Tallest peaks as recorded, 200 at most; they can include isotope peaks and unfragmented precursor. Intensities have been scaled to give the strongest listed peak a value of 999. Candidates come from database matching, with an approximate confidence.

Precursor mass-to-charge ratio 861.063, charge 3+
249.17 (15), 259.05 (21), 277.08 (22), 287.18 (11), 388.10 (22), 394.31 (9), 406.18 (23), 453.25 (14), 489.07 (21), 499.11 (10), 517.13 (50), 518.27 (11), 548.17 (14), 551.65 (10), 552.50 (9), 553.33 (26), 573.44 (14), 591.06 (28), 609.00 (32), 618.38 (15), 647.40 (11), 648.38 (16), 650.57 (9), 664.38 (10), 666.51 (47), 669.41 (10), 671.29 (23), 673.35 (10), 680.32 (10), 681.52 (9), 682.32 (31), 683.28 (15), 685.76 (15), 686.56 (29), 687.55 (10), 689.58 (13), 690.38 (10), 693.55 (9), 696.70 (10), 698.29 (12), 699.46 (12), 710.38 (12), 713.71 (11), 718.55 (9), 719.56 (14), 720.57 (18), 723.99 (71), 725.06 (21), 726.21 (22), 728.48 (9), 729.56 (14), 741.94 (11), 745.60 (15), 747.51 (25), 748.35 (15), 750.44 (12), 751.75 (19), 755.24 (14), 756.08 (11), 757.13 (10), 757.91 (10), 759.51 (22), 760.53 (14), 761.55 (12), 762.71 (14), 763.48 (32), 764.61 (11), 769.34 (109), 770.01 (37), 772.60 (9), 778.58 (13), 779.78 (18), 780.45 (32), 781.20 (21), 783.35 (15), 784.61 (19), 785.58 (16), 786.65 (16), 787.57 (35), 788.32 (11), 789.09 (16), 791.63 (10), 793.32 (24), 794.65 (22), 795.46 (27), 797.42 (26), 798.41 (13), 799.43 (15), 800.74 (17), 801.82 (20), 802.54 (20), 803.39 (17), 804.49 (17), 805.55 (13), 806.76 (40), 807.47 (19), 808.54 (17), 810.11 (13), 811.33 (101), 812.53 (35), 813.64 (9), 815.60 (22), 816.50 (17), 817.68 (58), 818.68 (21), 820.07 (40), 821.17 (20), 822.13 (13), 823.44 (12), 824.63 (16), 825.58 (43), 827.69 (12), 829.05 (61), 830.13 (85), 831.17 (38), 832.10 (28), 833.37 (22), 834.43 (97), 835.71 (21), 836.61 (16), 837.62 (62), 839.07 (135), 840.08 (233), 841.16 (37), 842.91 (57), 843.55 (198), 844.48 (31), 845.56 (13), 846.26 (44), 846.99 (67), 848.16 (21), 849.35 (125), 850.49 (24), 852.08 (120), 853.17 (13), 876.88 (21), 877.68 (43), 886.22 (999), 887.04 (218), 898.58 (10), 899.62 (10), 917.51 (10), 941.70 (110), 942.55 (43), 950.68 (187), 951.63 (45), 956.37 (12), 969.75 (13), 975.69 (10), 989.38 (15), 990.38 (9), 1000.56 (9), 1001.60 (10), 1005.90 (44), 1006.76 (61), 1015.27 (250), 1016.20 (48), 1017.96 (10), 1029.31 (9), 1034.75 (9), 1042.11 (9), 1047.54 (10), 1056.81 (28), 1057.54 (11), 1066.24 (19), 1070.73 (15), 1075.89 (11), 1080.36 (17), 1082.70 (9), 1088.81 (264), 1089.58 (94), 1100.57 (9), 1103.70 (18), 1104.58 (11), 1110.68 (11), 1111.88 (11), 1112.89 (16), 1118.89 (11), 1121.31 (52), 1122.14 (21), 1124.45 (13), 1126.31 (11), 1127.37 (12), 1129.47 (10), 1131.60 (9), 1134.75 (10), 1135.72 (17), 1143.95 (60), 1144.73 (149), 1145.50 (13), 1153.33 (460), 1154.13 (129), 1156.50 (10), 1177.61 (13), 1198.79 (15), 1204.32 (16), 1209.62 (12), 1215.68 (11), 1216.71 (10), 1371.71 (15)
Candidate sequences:
1) YIEM[Oxidation]EEPNLDDNISDVDRLER (0.99)
PTMs: oxidation on M4; Elemental formula: C107H169N29O43S; Theoretical neutral mass: 2580.1650 Da; Intensity explained: 38%; Species: Clostridioides difficile; Measured neutral mass: 2580.167 Da
Interpreted peaks: 277.08 b2, 406.18 b3, 553.33 b4, 609.00 y10^2+, 666.51 y11^2+, 682.32 b5, 683.28 b5 13C, 723.99 y12^2+, 769.34 y6-H2O or y19^3+, 780.45 y13^2+, 787.57 y6, 793.32 b6-H2O, 811.33 b6, 837.62 y14^2+, 886.22 y15^2+, 941.70 y16-H2O^2+, 950.68 y16^2+, 1015.27 y17^2+, 1088.81 y18^2+, 1153.33 y19^2+

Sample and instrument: Derived from Clostridioides difficile 630. Protease: trypsin. The spectra come from LTQ Orbitrap Velos, and fragmentation was by CID. Fragment masses are of low resolution, good to about 0.5 m/z.